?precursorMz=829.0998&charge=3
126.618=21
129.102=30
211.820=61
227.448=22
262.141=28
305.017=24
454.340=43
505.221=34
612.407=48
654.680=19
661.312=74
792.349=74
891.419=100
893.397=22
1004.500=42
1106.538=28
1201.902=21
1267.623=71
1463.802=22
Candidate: KVIISAPANEEDITIVMGVNEDK
Assignment confidence: 0.90
Alternatives: -
Intensity explained: 69% | Bond coverage: 9 of 22 | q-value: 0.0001 | Protein match: Glyceraldehyde-3-phosphate dehydrogenase 1 (gapA, P09124) | Position in protein: 116-138 | Neutral mass: 2484.278 Da | Order not fixed by the main ion series: K1-I4, S5-A6, P7-D12, I13-T14, G18-V19, N20-E21, D22-K23
Peak assignments: 129.102 is y1-H2O, 262.141 is y2, 454.340 is b4, 505.221 is y4, 612.407 is b6, 661.312 is y6, 792.349 is y7, 891.419 is y8, 1004.500 is y9, 1267.623 is b12

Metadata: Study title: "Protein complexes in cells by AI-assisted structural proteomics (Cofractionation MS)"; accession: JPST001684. Taxonomy: Bacillus subtilis subsp. subtilis str. 168. Sample conditions: strain: 168. The protease here was trypsin. The measurements were made on Q Exactive.